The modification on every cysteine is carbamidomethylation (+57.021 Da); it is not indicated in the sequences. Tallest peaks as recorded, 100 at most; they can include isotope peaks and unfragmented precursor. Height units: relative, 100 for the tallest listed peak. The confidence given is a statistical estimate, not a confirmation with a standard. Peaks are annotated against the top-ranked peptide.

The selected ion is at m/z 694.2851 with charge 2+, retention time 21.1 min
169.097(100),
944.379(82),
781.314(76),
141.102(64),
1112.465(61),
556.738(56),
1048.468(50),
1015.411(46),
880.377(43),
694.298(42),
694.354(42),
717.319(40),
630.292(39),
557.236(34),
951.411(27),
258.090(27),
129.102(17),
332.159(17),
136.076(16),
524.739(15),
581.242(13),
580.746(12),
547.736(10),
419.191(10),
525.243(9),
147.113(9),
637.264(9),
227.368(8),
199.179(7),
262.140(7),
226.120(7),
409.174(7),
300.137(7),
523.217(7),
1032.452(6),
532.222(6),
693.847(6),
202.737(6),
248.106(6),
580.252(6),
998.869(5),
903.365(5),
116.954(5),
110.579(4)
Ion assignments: 129.102 [y1-H2O], 136.076 [Y immonium], 141.102 [PA-CO internal], 147.113 [y1], 169.097 [PA internal], 248.106 [a3], 258.090 [b3-H2O], 262.140 [y2], 300.137 [MPA internal], 332.159 [PAY internal], 409.174 [y3], 419.191 [PAYS internal], 523.217 [y4], 524.739 [y10-CH4SO^2], 525.243 [y10-CH4SO^2 iso1], 547.736 [y10-H2O^2], 556.738 [y10^2], 557.236 [y10^2 iso1], 637.264 [y5], 717.319 [y7-CH4SO], 781.314 [y7], 880.377 [y8-CH4SO], 944.379 [y8], 951.411 [y9-CH4SO], 1015.411 [y9], 1048.468 [y10-CH4SO], 1112.465 [y10]
ID: GSMPAYSGNNM[+15.9949]DK 0.99
PTMs: oxidation on M11 | Monoisotopic mass: 1386.5544 Da | Precursor mass error: +0.9 ppm | Matched intensity: 79% | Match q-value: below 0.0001 | Protein match: Plasma membrane ascorbate-dependent reductase CYBRD1 (CYBRD1, Q53TN4) | Protein positions: 247-259 | Observed mass: 1386.556 Da | Residues whose order the peaks leave open: G1-M3, S7-G8

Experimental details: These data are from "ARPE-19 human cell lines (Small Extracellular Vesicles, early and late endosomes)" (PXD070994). Taxon: Homo sapiens. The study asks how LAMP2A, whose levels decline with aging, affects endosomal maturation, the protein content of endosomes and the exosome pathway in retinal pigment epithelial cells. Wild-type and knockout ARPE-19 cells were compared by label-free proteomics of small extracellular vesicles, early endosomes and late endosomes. The proteins underwent trypsin digestion. Instrument = Q Exactive HF.